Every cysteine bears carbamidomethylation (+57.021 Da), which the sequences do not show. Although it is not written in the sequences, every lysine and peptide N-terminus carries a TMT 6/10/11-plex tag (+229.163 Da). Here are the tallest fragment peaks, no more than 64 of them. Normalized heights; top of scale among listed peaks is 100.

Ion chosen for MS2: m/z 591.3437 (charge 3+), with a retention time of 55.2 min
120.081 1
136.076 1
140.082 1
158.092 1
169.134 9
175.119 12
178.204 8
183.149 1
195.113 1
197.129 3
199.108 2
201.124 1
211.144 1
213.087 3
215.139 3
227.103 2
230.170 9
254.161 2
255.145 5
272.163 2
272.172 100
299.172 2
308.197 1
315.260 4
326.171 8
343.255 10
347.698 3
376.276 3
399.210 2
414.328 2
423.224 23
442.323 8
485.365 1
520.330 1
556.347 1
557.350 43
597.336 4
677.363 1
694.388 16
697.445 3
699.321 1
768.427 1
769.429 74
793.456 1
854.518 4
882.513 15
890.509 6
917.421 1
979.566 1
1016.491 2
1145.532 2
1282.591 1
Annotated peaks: {"175.12": "y1", "272.17": "y2", "597.34": "y5", "299.17": "y5++", "694.39": "y6", "347.70": "y6++", "793.46": "y7", "890.51": "y8", "343.26": "b1", "442.32": "b2", "557.35": "b3", "769.43": "b5", "882.51": "b6", "979.57": "b7", "158.09": "y1-NH3", "254.16": "y2-H2O", "255.15": "y2-NH3", "677.36": "y6-NH3", "315.26": "a1", "414.33": "a2", "854.52": "a6", "169.13": "internal-PV-CO", "183.15": "internal-IP-CO", "195.11": "internal-PP", "197.13": "internal-PV", "211.14": "internal-IP", "213.09": "internal-DP", "308.20": "internal-PPI", "326.17": "internal-PDI", "423.22": "internal-PDIP", "230.17": "tag ion"}
Proposed peptide: LVDPDIPVPPIDPR
ID confidence: confident, 99%
Monoisotopic mass: 1771.0083 Da
Error: +0.6 ppm
Backbone bonds with an ion: 10 of 13
Protein match: 7-alpha-hydroxycholest-4-en-3-one 12-alpha-hydroxylase (Cyp8b1, O88962)
Residues: 464-477
Organism: Mus musculus
Observed mass: 1771.009 Da

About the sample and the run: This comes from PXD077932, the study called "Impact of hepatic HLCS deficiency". Taxonomy: Mus musculus. Sample conditions: run type: fraction series; material: liver; genotype: Hlcs floxed; time: 24 h fasted; tmt mix: eGFP-injected control and iCre-injected Hlcs liver knockout; fraction: 1. The protein sample was treated with trypsin for digestion. Mass spectrometer Orbitrap Fusion Lumos, fragmentation HCD.